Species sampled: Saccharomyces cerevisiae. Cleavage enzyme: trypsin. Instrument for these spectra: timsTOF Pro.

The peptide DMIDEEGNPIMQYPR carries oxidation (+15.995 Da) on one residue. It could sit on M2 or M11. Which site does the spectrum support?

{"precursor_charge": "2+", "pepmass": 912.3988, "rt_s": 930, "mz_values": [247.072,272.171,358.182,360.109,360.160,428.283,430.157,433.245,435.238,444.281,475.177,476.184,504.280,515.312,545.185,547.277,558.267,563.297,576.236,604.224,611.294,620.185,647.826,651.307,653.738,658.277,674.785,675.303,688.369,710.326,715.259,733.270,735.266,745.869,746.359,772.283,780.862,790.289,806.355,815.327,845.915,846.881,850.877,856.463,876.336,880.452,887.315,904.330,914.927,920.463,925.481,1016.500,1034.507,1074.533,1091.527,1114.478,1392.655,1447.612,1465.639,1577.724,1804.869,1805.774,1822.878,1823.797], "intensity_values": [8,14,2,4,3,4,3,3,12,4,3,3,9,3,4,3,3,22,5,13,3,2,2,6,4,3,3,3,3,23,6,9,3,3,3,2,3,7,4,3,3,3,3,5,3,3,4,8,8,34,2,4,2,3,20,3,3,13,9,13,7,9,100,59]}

It sits on M11: DMIDEEGNPIM[Oxidation]QYPR. A fit to y5 at 710.326, y7 at 920.463 and y9 at 1091.527 is obtained with M11 and not with M2.

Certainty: 99%
Annotated peaks: 272.171: y2, 435.238: y3, 563.297: y4, 710.326: y5, 920.463: y7, 1034.507: y8, 1091.527: y9, 675.303: y11 2+, 1577.724: y13, 247.072: b2, 360.160: b3, 475.177: b4, 604.224: b5, 733.270: b6, 790.289: b7, 904.330: b8, 1114.478: b10, 856.463: y7-CH4SO, 1447.612: y12-NH3, 780.862: y13-NH3 2+, 715.259: b6-H2O, 772.283: b7-H2O, 887.315: b8-NH3, 876.336: a8, 1823.797: parent, 430.157: int. EEGN